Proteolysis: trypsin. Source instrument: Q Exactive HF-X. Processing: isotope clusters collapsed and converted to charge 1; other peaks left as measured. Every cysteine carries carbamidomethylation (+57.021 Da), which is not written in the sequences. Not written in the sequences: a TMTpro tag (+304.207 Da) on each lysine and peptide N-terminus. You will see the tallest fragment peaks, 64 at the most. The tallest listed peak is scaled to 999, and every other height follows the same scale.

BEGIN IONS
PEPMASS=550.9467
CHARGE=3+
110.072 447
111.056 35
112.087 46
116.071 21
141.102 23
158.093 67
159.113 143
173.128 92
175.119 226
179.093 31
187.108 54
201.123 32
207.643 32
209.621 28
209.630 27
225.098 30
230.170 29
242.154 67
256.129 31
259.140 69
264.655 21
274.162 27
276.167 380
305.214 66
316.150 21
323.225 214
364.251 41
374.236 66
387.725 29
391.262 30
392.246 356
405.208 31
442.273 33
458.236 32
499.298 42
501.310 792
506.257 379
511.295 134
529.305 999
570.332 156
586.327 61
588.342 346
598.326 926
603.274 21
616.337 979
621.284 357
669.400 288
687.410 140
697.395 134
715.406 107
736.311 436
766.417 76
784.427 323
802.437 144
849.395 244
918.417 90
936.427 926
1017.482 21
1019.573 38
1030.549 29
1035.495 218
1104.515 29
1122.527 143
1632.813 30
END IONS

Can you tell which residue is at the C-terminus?
Arginine (R)

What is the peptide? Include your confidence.
SHSVSLN[Deamidated]DTETR
Probability correct: 99%

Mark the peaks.
  110.072 imm. H
  112.087 imm. R-NH3
  158.093 y1-NH3
  159.113 internal SV-CO
  173.128 internal SL-CO
  175.119 y1
  187.108 internal SV
  201.123 internal SL
  225.098 internal HS
  259.140 y2-NH3
  276.167 y2
  305.214 whole tag
  316.150 internal SLN[Deamidated]
  364.251 a1
  392.246 b1
  405.208 y3
  501.310 a2
  506.257 y4
  511.295 b2-H2O
  529.305 b2
  588.342 a3
  598.326 b3-H2O
  603.274 y5-H2O
  616.337 b3
  621.284 y5
  687.410 a4
  697.395 b4-H2O
  715.406 b4
  736.311 y6
  784.427 b5-H2O
  802.437 b5
  849.395 y7
  918.417 y8-H2O
  936.427 y8
  1017.482 y9-H2O
  1030.549 b7
  1035.495 y9
  1104.515 y10-H2O
  1122.527 y10

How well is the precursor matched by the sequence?
The error is +0.1 ppm relative to the theoretical m/z of 550.9467.

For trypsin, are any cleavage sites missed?
The peptide contains none.

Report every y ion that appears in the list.
y1, y2, y3, y4, y5, y6, y7, y8, y9 and y10.